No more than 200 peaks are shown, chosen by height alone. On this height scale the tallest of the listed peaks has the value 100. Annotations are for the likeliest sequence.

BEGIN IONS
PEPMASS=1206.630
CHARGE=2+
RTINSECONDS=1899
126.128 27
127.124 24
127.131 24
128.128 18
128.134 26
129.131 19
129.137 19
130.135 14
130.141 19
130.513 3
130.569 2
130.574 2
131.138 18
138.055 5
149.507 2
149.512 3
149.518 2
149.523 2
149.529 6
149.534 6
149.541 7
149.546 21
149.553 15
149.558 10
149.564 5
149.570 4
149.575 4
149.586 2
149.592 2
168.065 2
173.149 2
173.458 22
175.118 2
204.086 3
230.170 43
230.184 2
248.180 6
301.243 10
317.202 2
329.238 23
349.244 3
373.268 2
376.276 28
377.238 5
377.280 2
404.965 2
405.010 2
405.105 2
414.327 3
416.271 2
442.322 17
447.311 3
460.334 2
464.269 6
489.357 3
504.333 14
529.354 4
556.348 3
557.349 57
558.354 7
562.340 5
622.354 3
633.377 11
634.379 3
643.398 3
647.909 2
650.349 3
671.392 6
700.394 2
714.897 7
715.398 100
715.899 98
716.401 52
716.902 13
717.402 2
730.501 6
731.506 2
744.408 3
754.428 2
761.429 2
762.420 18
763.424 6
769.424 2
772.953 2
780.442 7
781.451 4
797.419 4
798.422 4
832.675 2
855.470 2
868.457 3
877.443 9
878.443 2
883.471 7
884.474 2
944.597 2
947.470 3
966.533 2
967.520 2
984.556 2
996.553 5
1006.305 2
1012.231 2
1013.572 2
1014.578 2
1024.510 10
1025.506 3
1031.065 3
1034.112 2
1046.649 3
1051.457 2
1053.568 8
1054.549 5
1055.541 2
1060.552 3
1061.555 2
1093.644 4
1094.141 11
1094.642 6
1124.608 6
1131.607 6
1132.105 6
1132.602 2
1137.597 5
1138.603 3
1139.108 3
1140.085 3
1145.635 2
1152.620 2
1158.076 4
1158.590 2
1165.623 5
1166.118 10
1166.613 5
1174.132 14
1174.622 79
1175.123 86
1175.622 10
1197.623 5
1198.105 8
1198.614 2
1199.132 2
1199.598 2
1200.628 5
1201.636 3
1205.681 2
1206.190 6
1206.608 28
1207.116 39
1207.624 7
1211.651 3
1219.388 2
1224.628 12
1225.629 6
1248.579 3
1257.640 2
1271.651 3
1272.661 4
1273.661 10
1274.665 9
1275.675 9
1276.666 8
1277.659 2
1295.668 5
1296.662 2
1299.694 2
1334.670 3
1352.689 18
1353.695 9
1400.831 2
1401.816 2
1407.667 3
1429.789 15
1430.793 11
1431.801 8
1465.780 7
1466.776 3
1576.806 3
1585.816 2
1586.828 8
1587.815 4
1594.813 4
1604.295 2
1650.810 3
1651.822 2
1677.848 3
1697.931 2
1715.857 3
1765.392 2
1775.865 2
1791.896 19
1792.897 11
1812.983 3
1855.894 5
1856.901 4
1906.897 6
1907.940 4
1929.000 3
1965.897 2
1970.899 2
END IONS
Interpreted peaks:
mz,ion
376.276,y1 +K[+229.1629]
447.311,y2 +A
504.333,y3 +G
633.377,y4 +E
762.420,y5 +E
877.443,y6 +D
1024.510,y7 +F
1137.597,y8 +L
1224.628,y9 +S
1295.668,y10 +A
1352.689,y11 +G
1465.780,y12 +I
1594.813,y13 +E
1855.894,y15 +NM[+15.9949]
329.238,b1 +[+229.1629]-V
442.322,b2 +L
557.349,b3 +N[+0.9840]
671.392,b4 +N
947.470,b6 +M[+15.9949]E
1060.552,b7 +I
1650.810,b13
744.408,y5-18
1334.670,y11-18
1576.806,y13-18
1677.848,y14-64
1791.896,y15-64
754.428,b5-64
883.471,b6-64
996.553,b7-64
1124.608,b9-64
1211.651,b10-64
1257.640,b10-18
1586.828,b13-64
1715.857,b14-64
301.243,a1
414.327,a2
529.354,a3
643.398,a4
1174.622,precursor-64(2+)
1197.623,precursor-18(2+)
1198.105,precursor-17(2+)
230.170,whole tag
126.128,tag reporter
127.124,tag reporter
127.131,tag reporter
128.128,tag reporter
128.134,tag reporter
129.131,tag reporter
129.137,tag reporter
130.135,tag reporter
130.141,tag reporter
131.138,tag reporter
377.280,y1 13C
558.354,b3 13C
634.379,y4 13C
763.424,y5 13C
878.443,y6 13C
884.474,b6-64 13C
1025.506,y7 13C
1061.555,b7 13C
1138.603,y8 13C
1175.123,precursor-64(2+) 13C
1175.622,precursor-64(2+) 13C2
1198.614,precursor-17(2+) 13C
1225.629,y9 13C
1296.662,y10 13C
1353.695,y11 13C
1466.776,y12 13C
1651.822,b13 13C
1792.897,y15-64 13C
1856.901,y15 13C
Candidates:
1. [+229.1629]-VLN[+0.9840]NM[+15.9949]EIGASLFDEEGAK[+229.1629] 0.90
Modifications: a TMT 6/10/11-plex tag on the N-terminus, deamidation on N3, oxidation on M5 and a TMT 6/10/11-plex tag on K18; Formula: C99[13C]8H172N22[15N]2O36S; Calculated monoisotopic mass: 2411.2296 Da; Explained intensity: 50%; Backbone bonds with an ion: 17 of 17; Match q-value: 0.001; Source protein: Phosphoglycerate kinase 2 (PGK2, P07205); Protein positions: 247-264; Residues the ladder does not order: none

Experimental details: The sample was obtained from Homo sapiens. Sample details: material: sperm from semen; clinical group: normal. Protein cleavage by trypsin. These are HCD spectra acquired on Orbitrap Fusion.